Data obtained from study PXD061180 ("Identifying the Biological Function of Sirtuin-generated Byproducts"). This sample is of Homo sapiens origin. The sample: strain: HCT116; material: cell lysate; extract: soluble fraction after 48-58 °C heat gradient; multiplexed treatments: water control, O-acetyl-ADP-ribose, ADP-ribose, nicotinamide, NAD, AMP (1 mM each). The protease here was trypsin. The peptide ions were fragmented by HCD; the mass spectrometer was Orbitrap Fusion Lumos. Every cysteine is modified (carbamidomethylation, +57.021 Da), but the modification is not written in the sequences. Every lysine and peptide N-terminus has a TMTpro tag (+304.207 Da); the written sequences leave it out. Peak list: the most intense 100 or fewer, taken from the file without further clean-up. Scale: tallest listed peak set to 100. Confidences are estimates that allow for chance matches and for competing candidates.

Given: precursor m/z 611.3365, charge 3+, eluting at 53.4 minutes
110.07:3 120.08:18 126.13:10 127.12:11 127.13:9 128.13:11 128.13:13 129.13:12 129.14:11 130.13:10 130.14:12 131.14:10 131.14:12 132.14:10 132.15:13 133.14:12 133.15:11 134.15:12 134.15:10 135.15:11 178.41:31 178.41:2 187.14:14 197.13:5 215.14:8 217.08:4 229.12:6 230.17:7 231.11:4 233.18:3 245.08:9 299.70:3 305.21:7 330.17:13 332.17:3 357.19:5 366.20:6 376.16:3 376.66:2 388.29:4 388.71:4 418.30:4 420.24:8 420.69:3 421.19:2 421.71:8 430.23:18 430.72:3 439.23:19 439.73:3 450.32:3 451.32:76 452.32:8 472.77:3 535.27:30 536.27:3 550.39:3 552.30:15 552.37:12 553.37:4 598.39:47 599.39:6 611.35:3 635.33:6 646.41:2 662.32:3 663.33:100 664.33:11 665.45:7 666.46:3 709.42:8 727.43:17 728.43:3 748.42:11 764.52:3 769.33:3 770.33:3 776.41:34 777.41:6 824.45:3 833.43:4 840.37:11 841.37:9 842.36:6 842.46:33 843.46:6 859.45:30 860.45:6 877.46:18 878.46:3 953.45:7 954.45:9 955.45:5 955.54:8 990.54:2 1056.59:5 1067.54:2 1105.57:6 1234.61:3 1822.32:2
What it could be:
1. DDQITLDEFK | high, 99%
PTMs: only the fixed ones
Theoretical neutral mass: 1830.9860 Da
Share of listed intensity explained: 75%
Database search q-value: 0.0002
Taxon: Homo sapiens
Precursor neutral mass: 1830.988 Da
Marked peaks: 120.08 immonium F, 126.13 reporter ion, 127.12 reporter ion, 127.13 reporter ion, 128.13 reporter ion, 128.13 reporter ion, 129.13 reporter ion, 129.14 reporter ion, 130.13 reporter ion, 130.14 reporter ion, 131.14 reporter ion, 131.14 reporter ion, 132.14 reporter ion, 132.15 reporter ion, 133.14 reporter ion, 133.15 reporter ion, 134.15 reporter ion, 134.15 reporter ion, 135.15 reporter ion, 187.14 int(IT-CO), 197.13 int(IT-H2O), 215.14 int(IT), 217.08 int(DE-CO), 229.12 int(LD), 245.08 int(DE), 299.70 y(2)++, 305.21 tag ion, 330.17 int(TLD), 420.24 b(1)+, 451.32 y(1)+, 452.32 y(1)+ 13C, 535.27 b(2)+, 536.27 b(2)+ 13C, 598.39 y(2)+, 599.39 y(2)+ 13C, 635.33 a(3)+, 663.33 b(3)+, 664.33 b(3)+ 13C, 709.42 y(3)-H2O+, 727.43 y(3)+, 728.43 y(3)+ 13C, 748.42 a(4)+, 776.41 b(4)+, 777.41 b(4)+ 13C, 824.45 y(4)-H2O+, 842.46 y(4)+, 843.46 y(4)+ 13C, 859.45 b(5)-H2O+, 860.45 b(5)-H2O+ 13C, 877.46 b(5)+, 878.46 b(5)+ 13C, 955.54 y(5)+, 990.54 b(6)+, 1056.59 y(6)+, 1105.57 b(7)+, 1234.61 b(8)+